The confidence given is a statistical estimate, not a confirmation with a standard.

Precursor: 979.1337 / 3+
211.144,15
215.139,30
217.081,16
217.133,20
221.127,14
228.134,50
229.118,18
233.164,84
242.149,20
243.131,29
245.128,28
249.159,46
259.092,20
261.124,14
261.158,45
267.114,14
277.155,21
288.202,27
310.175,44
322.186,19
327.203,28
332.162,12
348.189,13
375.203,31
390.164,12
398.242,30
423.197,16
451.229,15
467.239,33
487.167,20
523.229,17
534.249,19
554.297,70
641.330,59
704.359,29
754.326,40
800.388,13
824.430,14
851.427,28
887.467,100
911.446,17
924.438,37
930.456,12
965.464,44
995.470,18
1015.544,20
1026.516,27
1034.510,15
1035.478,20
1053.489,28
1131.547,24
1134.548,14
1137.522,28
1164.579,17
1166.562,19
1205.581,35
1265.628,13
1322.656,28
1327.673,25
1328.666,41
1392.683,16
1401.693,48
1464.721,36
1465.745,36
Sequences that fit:
1) FLNFSDGSPYETLHSTISNAISPFYK	probable
Mods: none
Chemical formula: C136H195N31O42
Calculated monoisotopic mass: 2934.4076 Da
Bond coverage: 9 of 25
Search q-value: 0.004
Peak annotations: 310.175 y2 | 554.297 y4 | 641.330 y5 | 1026.516 y9 | 1327.673 y12 | 1464.721 y13 | 1034.510 y18^2 | 261.158 b2 | 375.203 b3 | 233.164 a2 | 332.162 int(SPF) | 390.164 int(PYE)

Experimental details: Sampled organism(s): Schistosoma mansoni. Sample conditions: material: male posterior third (back end); time: adult, 45 days after mouse infection; sex: male. Enzymatic digestion was performed using trypsin.